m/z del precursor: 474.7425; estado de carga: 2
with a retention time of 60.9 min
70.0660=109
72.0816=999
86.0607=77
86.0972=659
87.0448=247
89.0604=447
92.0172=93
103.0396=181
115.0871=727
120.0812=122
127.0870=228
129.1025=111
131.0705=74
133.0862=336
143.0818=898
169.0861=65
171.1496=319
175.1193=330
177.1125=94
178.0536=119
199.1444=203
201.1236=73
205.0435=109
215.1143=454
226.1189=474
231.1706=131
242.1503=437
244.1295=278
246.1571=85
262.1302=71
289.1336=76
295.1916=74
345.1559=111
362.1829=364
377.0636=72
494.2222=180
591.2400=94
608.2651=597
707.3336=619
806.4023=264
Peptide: [Carbamyl]-VVVNGMMR (90%)
Chemical formula: C38H69N13O11S2; Calculated mass: 947.4681 Da; Backbone bonds with an ion: 5 of 7; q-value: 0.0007; Protein match: Toluene efflux pump periplasmic linker protein TtgA (ttgA, A0A0S4KRY5); Location: 356-363; Protein's organism: Candidatus Nitrospira; Neutral mass: 947.470 Da; Residues the ladder does not order: G5-M7
Peak identities:
V immonium: 72.08
a1: 115.09
b1: 143.08
internal VV-CO: 171.15
y1: 175.12
internal VV: 199.14
b2: 242.15
y2-NH3: 289.13
y4: 494.22
y5-NH3: 591.24
y5: 608.27
y6: 707.33
y7: 806.40

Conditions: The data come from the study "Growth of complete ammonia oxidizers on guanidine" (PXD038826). The biological source of the sample is Candidatus Nitrospira inopinata. The proteins had been digested by trypsin. The spectra come from Q Exactive HF, and fragmentation was by HCD.